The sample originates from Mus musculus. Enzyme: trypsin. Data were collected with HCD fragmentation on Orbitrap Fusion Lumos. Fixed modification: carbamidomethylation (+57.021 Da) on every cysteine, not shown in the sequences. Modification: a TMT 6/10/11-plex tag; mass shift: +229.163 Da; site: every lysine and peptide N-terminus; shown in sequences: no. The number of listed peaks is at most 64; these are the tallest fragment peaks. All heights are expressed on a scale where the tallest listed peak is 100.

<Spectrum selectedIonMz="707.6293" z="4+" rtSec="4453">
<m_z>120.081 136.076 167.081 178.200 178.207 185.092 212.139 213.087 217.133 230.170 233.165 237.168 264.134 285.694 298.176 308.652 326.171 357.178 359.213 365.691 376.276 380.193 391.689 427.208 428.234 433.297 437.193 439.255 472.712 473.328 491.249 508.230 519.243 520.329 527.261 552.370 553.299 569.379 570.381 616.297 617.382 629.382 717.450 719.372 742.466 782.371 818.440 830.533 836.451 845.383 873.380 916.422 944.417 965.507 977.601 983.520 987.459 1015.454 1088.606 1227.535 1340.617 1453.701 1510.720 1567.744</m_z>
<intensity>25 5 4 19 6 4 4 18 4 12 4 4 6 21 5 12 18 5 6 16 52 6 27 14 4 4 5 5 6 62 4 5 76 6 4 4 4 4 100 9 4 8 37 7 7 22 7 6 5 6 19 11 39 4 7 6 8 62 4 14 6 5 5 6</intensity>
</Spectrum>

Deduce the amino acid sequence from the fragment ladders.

The precursor at m/z 707.6293 with charge 4+ has a neutral mass of 2826.488 Da.

Here is the y series, read from the C-terminus and starting from water plus a proton (19.018):
y1 376.276: +357.258 = K(+229.16)
y2 473.328: +97.052 = P
y3 570.381: +97.053 = P
y4 717.450: +147.069 = F
y5 830.533: +113.083 = L/I
y6 977.601: +147.068 = F
Last y ion to MH+: 1849.89 = an open gap

Here is the b series, read from the N-terminus and starting from a proton (1.007):
b1 359.213: +358.206 = E with the terminal +229.16
b2 519.243: +160.030 = C(+57.02)
b3 616.297: +97.054 = P
b5 873.380: +257.083 = maybe C(+57.02) + P, or E + Q; order not shown
b6 944.417: +71.037 = A
b7 1015.454: +71.037 = A
b9 1227.535: +212.081 = maybe D + P; order not shown
b10 1340.617: +113.082 = L/I
b11 1453.701: +113.084 = L/I
b12 1510.720: +57.019 = G
b13 1567.744: +57.024 = G

Joining the ladders at b 1567.744 and y 977.601: 283.16 = an open gap

Together the steps give ECP[257.083]AA[212.081]LLGG[283.16]FLFPPK, with each open stretch written as its mass. Any L could be I.

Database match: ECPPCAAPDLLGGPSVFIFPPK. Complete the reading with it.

257.083: PC[Carbamidomethyl], 257.083 by calculation
212.081: PD, 212.080 by calculation
283.16: PSV, 283.153 by calculation
Total: 2826.485 Da calculated, 2826.488 Da from the precursor.

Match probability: 0.99
Peak labels: F immonium = 120.081, int. PS-H2O = 167.081, int. PS = 185.092, int. PD = 213.087, tag ion = 230.170, y2²⁺ = 237.168, y3²⁺ = 285.694, int. PDL = 326.171, b1 = 359.213, y1 = 376.276, int. PDLL = 439.255, y2 = 473.328, a2 = 491.249, b2 = 519.243, y3-H2O = 552.370, int. PDLLGG = 553.299, y3 = 570.381, b3 = 616.297, y4 = 717.450, y5 = 830.533, a5 = 845.383, b5 = 873.380, a6 = 916.422, b6 = 944.417, y6 = 977.601, a7 = 987.459, b7 = 1015.454, b9 = 1227.535, b10 = 1340.617, b11 = 1453.701, b12 = 1510.720, b13 = 1567.744